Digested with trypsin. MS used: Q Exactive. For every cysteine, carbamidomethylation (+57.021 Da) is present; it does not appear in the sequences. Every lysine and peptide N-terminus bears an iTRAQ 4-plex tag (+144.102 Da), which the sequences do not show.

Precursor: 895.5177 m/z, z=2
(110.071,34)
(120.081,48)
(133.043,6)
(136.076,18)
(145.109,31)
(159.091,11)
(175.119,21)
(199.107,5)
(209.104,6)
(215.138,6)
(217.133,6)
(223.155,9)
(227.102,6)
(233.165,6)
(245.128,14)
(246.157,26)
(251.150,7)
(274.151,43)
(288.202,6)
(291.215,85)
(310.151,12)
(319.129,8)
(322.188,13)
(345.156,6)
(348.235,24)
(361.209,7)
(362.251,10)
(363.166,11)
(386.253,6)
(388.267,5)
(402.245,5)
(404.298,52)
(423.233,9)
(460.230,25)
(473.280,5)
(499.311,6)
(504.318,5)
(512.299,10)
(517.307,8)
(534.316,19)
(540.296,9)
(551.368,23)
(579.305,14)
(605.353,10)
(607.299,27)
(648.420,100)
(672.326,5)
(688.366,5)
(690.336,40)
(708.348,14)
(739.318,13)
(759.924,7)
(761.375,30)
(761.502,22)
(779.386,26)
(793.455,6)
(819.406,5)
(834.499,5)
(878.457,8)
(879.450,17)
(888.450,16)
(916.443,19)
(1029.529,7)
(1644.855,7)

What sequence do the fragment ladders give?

Converting the precursor at m/z 895.5177 (2+) to neutral mass gives 1789.021 Da.

y ladder, starting at 19.018 for water plus a proton, read from the C-terminus:
y1 291.215: +272.197 = K(+144.10)
y2 404.298: +113.083 = L/I
y3 551.368: +147.070 = F
y4 648.420: +97.052 = P
y5 761.502: +113.082 = L/I
Interval from the last y ion to the full peptide (MH+): 1028.53 = a stretch that the mass alone does not identify

Reading from the N-terminal end, the b series starts at a proton (1.007):
b1 274.151: +273.144 = E with the terminal +144.10
b2 460.230: +186.079 = W
b3 607.299: +147.069 = F
b4 708.348: +101.049 = T
b5 779.386: +71.038 = A
b6 916.443: +137.057 = H
b7 1029.529: +113.086 = L/I

Calculated mass 1789.017 Da; matched peptide EWFTAHIIPFLK. The mass differences alone cannot distinguish L from I.

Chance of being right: 0.99
Ion assignments:
110.07 → H immonium
120.08 → F immonium
145.11 → whole tag
159.09 → W immonium
209.10 → internal-AH
217.13 → internal-PF-CO
223.16 → internal-HI-CO
245.13 → internal-PF
246.16 → a(1)
251.15 → internal-HI
274.15 → b(1)
291.22 → y(1)
310.15 → internal-TAH
322.19 → internal-AHI
404.30 → y(2)
423.23 → internal-TAHI
460.23 → b(2)
551.37 → y(3)
579.31 → a(3)
607.30 → b(3)
648.42 → y(4)
690.34 → b(4)-H2O
708.35 → b(4)
761.38 → b(5)-H2O
761.50 → y(5)
779.39 → b(5)
888.45 → a(6)
916.44 → b(6)
1029.53 → b(7)